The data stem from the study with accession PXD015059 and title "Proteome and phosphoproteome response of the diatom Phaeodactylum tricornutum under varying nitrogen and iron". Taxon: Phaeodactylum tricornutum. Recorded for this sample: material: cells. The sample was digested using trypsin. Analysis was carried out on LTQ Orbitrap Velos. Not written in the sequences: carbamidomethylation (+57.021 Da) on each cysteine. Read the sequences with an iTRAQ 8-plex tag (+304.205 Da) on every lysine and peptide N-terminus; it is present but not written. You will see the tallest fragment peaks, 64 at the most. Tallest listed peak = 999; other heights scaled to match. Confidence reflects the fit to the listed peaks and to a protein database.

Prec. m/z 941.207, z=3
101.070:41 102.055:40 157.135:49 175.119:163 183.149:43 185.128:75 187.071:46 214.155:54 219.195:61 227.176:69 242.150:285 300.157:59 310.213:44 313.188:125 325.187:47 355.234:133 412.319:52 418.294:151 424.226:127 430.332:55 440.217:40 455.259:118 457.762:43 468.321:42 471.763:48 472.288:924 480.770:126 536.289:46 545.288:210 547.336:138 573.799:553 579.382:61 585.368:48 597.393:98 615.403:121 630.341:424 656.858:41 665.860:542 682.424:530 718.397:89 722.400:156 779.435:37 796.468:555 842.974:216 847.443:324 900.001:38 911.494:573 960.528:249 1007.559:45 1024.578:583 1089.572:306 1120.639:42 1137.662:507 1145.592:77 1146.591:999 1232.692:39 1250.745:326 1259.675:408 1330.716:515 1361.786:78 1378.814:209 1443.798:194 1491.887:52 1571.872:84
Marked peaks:
  175.12 y1 +R
  472.29 y4 +PSL
  585.37 y5 +I
  682.42 y6 +P
  796.47 y7 +N
  911.49 y8 +D
  1024.58 y9 +I
  1137.66 y10 +L
  1250.75 y11 +L
  1378.81 y12 +Q
  1491.89 y13 +L
  418.29 b1 +L
  547.34 b2 +E
  718.40 b4 +GN
  847.44 b5 +E
  960.53 b6 +L
  1089.57 b7 +E
  1146.59 b8 +G
  1259.68 b9 +L
  1330.72 b10 +A
  1443.80 b11 +L
  455.26 y4-NH3
  779.44 y7-NH3
  1007.56 y9-NH3
  1120.64 y10-NH3
  1361.79 y12-NH3
  157.14 internal-LA-CO
  185.13 internal-LA
  187.07 internal-EG
  214.16 internal-LQ-CO
  227.18 internal-LL
  242.15 internal-LQ
  300.16 internal-LEG
  313.19 internal-ALQ
  325.19 internal-NPI
  355.23 internal-LQL
  440.22 internal-IDNP
  468.32 internal-LQLL
  101.07 imm(Q)
  102.06 imm(E)
First choice: LEGNELEGLALQLLIDNPIPSLR
Est. probability: 99%
PTMs: only the fixed ones
Elemental formula: C119[13C]7H213N32[15N]O39
Calculated mass: 2820.5904 Da
Cleavages seen: 19 of 22
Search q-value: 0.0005
Protein match: Uncharacterized protein (PHATRDRAFT_54869, B7G685)
Residues: 358-380
Organism: Phaeodactylum tricornutum
Observed mass: 2820.599 Da